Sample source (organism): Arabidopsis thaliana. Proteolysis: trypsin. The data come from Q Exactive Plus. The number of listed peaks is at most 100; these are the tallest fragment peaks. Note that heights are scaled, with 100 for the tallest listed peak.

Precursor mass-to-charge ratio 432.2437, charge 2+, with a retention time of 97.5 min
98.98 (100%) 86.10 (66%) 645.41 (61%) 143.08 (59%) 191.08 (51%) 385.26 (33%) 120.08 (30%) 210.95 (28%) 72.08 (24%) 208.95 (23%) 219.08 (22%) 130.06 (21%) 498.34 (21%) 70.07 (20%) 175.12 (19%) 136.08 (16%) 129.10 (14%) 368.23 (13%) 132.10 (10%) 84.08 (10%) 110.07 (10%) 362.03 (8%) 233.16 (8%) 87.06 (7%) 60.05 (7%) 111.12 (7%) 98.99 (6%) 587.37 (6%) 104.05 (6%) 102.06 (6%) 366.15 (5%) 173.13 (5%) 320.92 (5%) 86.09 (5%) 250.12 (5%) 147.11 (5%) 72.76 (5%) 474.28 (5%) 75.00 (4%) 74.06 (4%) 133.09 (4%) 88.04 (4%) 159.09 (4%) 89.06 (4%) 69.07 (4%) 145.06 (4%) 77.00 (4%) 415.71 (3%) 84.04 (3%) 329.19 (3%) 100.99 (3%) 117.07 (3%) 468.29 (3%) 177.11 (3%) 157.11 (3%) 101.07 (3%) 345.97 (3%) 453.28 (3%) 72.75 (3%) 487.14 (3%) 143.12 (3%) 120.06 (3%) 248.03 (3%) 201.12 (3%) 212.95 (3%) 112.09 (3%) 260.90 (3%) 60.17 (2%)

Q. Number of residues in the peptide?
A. Peptide length = 7 residues.

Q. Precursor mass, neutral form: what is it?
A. Computed: 862.473 Da. Method: (m/z − 1.00728) × 2.

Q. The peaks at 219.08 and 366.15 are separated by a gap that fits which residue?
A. Here the gap is 147.07, a match for phenylalanine (F) with its residue mass of 147.07.

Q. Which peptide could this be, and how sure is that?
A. SMFLPIR
Reliability: 95%

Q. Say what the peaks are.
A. [(60.05, "a1"), (70.07, "imm(P)"), (86.10, "imm(L/I)"), (104.05, "imm(M)"), (112.09, "imm(R-NH3)"), (120.08, "imm(F)"), (157.11, "y1-H2O"), (175.12, "y1"), (191.08, "a2"), (219.08, "b2"), (366.15, "b3"), (368.23, "y3-NH3"), (385.26, "y3"), (498.34, "y4"), (645.41, "y5")]

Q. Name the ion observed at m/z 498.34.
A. The peak at m/z 498.34 comes from y4, that is, the last 4 residues (LPIR), charge 1+.

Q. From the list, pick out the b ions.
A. b2 and b3.

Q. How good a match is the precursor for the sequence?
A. With a calculated m/z of 432.2440, the error comes to -0.7 ppm.